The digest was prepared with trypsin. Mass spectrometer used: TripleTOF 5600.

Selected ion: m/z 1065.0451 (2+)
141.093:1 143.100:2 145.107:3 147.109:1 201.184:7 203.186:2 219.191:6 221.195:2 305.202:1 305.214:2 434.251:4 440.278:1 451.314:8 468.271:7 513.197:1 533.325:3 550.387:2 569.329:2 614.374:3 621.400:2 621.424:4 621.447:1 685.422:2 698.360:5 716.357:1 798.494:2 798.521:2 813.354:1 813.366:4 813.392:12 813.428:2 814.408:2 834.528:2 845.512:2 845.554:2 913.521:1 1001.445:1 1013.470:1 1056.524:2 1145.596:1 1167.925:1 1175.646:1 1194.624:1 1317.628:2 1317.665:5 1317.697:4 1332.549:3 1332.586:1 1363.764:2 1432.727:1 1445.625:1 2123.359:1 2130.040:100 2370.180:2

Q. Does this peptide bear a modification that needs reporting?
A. Yes, list an iTRAQ 8-plex tag on the N-terminus and an iTRAQ 8-plex tag on K13.

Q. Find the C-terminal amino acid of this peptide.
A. Residue: lysine (K).

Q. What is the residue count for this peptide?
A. A total of 13 residues.

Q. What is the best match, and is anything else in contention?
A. (+304.21)-YTENGMSEDLAYK(+304.21) (confident)

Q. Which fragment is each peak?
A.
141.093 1 unknown
143.100 2 unknown
145.107 3 unknown
147.109 1 unknown
201.184 7 unknown
203.186 2 unknown
219.191 6 unknown
221.195 2 unknown
305.202 1 unknown
305.214 2 unknown
434.251 4 unknown
440.278 1 a1
451.314 8 y1
468.271 7 b1
513.197 1 unknown
533.325 3 unknown
550.387 2 unknown
569.329 2 unknown
614.374 3 y2
621.400 2 unknown
621.424 4 unknown
621.447 1 unknown
685.422 2 y3
698.360 5 b3
716.357 1 y10(2+)
798.494 2 y4
798.521 2 unknown
813.354 1 unknown
813.366 4 unknown
813.392 12 unknown
813.428 2 unknown
814.408 2 unknown
834.528 2 unknown
845.512 2 unknown
845.554 2 unknown
913.521 1 y5
1001.445 1 unknown
1013.470 1 unknown
1056.524 2 parent-17(2+)
1145.596 1 unknown
1167.925 1 unknown
1175.646 1 unknown
1194.624 1 unknown
1317.628 2 unknown
1317.665 5 y9
1317.697 4 unknown
1332.549 3 unknown
1332.586 1 unknown
1363.764 2 unknown
1432.727 1 unknown
1445.625 1 unknown
2123.359 1 unknown
2130.040 100 unknown
2370.180 2 unknown

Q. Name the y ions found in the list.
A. y1, y2, y3, y4, y5, y9 and y10.

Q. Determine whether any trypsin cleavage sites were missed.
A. None present.

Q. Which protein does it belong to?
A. Ketol-acid reductoisomerase, chloroplastic (Ahy_B03g066672, A0A445A4W1), residues 322 to 334 (other genes whose proteins hold it: 1).